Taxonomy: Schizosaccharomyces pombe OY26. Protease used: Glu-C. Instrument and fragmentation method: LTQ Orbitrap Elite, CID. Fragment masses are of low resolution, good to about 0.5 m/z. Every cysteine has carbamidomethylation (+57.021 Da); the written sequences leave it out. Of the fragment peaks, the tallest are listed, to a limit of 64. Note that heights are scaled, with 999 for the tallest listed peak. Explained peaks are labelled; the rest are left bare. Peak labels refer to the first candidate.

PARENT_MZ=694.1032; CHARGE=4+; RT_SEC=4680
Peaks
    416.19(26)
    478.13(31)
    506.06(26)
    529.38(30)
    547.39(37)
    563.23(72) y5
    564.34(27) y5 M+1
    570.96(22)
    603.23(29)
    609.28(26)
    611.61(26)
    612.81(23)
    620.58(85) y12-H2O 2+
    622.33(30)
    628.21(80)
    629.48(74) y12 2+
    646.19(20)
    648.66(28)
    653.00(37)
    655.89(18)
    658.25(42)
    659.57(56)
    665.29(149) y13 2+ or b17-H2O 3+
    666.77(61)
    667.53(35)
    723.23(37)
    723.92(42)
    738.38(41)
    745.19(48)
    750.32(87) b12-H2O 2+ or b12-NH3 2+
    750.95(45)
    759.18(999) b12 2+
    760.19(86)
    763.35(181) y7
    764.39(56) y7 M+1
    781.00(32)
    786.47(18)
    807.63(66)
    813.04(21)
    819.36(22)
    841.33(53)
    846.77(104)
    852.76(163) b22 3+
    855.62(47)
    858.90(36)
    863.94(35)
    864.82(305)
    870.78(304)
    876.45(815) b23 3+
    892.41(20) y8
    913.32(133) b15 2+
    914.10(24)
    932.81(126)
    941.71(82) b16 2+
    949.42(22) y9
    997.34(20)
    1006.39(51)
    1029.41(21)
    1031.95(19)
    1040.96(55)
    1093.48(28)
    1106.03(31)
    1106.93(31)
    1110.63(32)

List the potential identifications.
QVQIWRRSYDIAPPNGESLKDTAE (0.99)

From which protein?
Phosphoglycerate mutase (gpm1, P36623), residues 115 to 138.

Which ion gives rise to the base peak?
m/z 759.18 is labelled b12 2+, which refers to the first 12 residues (QVQIWRRSYDIA), charge 2+.

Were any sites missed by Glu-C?
Number missed: 1, directly after E17.